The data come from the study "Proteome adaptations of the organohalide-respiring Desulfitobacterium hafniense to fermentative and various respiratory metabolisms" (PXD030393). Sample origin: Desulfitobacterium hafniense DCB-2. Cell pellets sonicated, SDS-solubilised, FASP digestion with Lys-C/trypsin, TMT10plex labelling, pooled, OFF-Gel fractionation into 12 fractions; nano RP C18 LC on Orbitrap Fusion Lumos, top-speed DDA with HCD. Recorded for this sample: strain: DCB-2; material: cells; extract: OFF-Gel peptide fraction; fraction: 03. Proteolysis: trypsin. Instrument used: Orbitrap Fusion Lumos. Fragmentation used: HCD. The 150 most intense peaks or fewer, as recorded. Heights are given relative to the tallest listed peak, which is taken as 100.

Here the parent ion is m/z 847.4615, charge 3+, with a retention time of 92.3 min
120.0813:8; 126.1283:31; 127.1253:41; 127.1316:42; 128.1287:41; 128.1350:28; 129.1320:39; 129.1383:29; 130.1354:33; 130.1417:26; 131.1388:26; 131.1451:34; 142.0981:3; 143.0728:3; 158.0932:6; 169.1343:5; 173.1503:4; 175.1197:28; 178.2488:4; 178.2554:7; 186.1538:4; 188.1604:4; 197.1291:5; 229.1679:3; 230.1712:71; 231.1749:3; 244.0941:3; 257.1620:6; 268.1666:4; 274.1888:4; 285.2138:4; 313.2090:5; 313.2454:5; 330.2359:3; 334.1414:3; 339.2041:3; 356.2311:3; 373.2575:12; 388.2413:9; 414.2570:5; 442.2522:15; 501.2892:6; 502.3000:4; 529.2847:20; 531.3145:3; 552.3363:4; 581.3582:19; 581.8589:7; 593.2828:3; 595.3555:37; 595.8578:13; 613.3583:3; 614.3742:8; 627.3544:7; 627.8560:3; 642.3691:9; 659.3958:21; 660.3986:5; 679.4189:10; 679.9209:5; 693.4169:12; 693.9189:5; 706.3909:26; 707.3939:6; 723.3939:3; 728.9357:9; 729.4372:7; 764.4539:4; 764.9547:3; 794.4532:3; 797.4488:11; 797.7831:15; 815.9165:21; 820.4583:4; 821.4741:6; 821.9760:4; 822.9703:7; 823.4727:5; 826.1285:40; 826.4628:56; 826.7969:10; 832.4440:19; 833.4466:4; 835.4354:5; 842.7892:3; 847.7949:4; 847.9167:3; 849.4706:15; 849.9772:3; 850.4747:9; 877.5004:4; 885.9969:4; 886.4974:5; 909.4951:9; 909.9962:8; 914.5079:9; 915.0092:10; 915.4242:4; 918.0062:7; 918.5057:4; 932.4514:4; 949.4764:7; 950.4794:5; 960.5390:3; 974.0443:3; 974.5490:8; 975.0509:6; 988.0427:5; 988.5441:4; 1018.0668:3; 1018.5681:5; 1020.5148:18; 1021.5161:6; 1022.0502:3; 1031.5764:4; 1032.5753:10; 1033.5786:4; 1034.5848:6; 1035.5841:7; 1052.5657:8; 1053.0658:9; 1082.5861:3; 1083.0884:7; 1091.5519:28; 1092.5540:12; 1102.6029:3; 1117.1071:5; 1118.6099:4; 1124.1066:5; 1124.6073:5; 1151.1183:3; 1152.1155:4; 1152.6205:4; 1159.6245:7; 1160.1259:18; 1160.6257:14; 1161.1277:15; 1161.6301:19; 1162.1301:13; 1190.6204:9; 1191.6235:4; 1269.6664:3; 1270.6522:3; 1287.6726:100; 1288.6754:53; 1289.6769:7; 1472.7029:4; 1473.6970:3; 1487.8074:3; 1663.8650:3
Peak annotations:
ion	m/z
y1	175.12
y2	274.19
y3	373.26
y4	502.30
y6	706.39
y7	835.44
y8	949.48
y9	1020.51
y10	1091.55
y11	1190.62
y12	1287.67
y13++	822.97
y15++	974.55
y16++	1018.07
y17++	1082.59
b3	593.28
b6++	627.35
y1-NH3	158.09
y2-NH3	257.16
y3-NH3	356.23
y8-NH3	932.45
y12-H2O	1269.67
y12-NH3	1270.65
b2-CH4SO	442.25
b3-CH4SO	529.28
b4-CH4SO	642.37
b5-CH4SO	832.44
parent-CH4SO+++	826.13
internal PVA	268.17
internal EGF	334.14
internal PVAA	339.20
imm(F)	120.08
whole tag	230.17
reporter	126.13
reporter	127.13
reporter	127.13
reporter	128.13
reporter	128.14
reporter	129.13
reporter	129.14
reporter	130.14
reporter	130.14
reporter	131.14
reporter	131.15
whole tag M+1	231.17
b6++ M+1	627.86
y6 M+1	707.39
y13++ M+1	823.47
parent-CH4SO+++ M+1	826.46
parent-CH4SO+++ M+2	826.80
b5-CH4SO M+1	833.45
y8 M+1	950.48
y15++ M+1	975.05
y16++ M+1	1018.57
y9 M+1	1021.52
y17++ M+1	1083.09
y10 M+1	1092.55
y11 M+1	1191.62
y12 M+1	1288.68
y12 M+2	1289.68
Leading candidate: [TMT6plex]-M[Oxidation]ESIW[Trp->Kynurenin]K[TMT6plex]PVAANEGFEVVR
Conf.: 90%
PTMs: a TMT 6/10/11-plex tag on the N-terminus, oxidation on M1, oxidation to kynurenine on W5 and a TMT 6/10/11-plex tag on K6
Formula: C108[13C]8H184N26[15N]2O33S
Backbone bonds with an ion: 15 of 17
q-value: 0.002
Stretches of unproven order: I4-W5, G13-F14